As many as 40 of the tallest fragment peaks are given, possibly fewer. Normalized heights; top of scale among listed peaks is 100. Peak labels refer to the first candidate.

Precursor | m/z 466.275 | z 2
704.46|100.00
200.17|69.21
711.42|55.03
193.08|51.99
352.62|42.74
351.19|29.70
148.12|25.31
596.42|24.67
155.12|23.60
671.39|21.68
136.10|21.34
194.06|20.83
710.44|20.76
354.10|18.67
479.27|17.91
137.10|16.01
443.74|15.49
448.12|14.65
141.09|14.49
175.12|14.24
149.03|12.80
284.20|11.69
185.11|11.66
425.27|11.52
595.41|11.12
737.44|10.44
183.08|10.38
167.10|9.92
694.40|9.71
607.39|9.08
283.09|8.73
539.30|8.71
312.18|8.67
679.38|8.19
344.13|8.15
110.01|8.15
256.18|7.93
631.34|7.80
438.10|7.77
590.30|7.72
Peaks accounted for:
155.12: y1
200.17: a2
351.19: y3
352.62: y7^2
479.27: y5
590.30: y6-17
607.39: y6
704.46: y7
Call: NIPQGAPVK(+8.01) (0.99)
Chemical formula: C35[13C]6H70N10[15N]2O12
Calculated monoisotopic mass: 930.5378 Da
Explained intensity: 37%
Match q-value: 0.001
Protein match: NAD(P) transhydrogenase, mitochondrial (NNT, Q13423)
Location: 443-451
Taxon: Homo sapiens
Residues the ladder does not order: N1-I2, G5-A6, P7-V8

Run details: Sampled organism(s): Homo sapiens. Recorded for this sample: strain: HEK293 Flp-In T-REx; material: whole cell lysate; medium: SILAC DMEM high glucose with 10% dialyzed FBS; time: 72 h after siRNA transfection; silac mix: TRABD siRNA versus non-targeting siRNA. enzyme=trypsin. MS instrument: Orbitrap Ascend | fragmentation: HCD. MS2 resolution: low (0.5 m/z tolerance).